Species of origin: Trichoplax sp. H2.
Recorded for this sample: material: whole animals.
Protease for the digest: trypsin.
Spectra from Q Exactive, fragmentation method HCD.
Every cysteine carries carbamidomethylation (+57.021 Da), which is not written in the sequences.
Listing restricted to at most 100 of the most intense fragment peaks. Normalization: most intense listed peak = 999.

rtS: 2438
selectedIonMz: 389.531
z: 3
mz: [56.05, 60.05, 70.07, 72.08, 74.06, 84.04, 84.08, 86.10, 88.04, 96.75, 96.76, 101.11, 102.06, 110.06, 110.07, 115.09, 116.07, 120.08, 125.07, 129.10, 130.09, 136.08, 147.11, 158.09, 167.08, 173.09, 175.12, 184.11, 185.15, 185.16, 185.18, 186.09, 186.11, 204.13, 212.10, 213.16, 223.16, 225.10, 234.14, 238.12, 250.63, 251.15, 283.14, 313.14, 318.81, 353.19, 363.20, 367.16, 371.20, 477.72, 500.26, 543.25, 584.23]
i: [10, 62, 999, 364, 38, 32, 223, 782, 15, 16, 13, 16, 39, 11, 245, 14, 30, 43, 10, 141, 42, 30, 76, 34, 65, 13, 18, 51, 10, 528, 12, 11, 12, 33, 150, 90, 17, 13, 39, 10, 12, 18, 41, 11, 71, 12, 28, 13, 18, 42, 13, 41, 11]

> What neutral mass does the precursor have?
1165.571 Da, from (m/z − 1.00728) × 3.

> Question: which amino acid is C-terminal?
K = lysine.

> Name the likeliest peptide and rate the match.
LVPNAEGDHSK
Confidence: secure, 99%

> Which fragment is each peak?
70.07,Imm-P
86.10,Imm-L/I
185.16,a2
72.08,Imm-V
110.07,Imm-H
84.08,Imm-K-NH3
212.10,int. PN
129.10,y1-H2O
213.16,b2
147.11,y1
318.81,y9+++
60.05,Imm-S
184.11,int. PN-CO
130.09,y1-NH3
477.72,y9++
543.25,y5
283.14,int. PNA
234.14,y2
102.06,Imm-E
74.06,y1++
158.09,int. NA-CO
84.04,Imm-E-H2O
371.20,y3
101.11,Imm-K
88.04,Imm-D
225.10,int. HS
186.11,y3++
353.19,y3-H2O
186.09,int. NA
584.23,int. PNAEGD